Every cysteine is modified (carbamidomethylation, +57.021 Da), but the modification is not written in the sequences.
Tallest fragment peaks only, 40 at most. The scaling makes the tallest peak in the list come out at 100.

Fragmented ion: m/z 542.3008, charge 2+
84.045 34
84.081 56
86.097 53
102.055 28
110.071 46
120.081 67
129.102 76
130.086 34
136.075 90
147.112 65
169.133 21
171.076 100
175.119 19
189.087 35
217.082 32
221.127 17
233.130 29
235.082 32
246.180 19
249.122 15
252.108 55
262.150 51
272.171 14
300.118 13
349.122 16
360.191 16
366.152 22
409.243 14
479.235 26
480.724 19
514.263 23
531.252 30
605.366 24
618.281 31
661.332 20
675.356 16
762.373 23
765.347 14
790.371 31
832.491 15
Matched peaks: Y immonium at 136.075 | y(1)-H2O at 129.102 | y(1) at 147.112 | K-NH3 immonium at 84.081 | b(2) at 252.108 | L/I immonium at 86.097 | H immonium at 110.071 | y(1)-NH3 at 130.086 | b(2)-NH3 at 235.082 | b(4) at 479.235 | y(5) at 605.366 | b(3) at 366.152 | y(2) at 246.180 | b(6) at 675.356 | b(3)-NH3 at 349.122 | internal PVY at 360.191 | y(7) at 832.491 | y(3) at 409.243
Candidate: NHNLPVYVK, almost certain
Calculated monoisotopic mass: 1082.5873 Da; Share of listed intensity explained: 50%; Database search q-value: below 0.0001; Protein: Large ribosomal subunit protein mL49 (MEDL_61967, A0A8S3UYR2); Precursor neutral mass: 1082.587 Da; Residues whose order the peaks leave open: N1-H2, P5-V6

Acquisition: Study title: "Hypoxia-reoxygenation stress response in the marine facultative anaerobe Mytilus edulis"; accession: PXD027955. This sample is of Mytilus edulis origin. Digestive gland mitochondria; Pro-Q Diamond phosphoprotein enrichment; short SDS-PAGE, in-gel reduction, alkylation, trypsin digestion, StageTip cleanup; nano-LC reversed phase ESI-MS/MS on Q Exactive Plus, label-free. Sample details: material: digestive gland mitochondria; extract: phosphoprotein enrichment; treatment: normoxic control. Enzyme used for proteolysis: trypsin.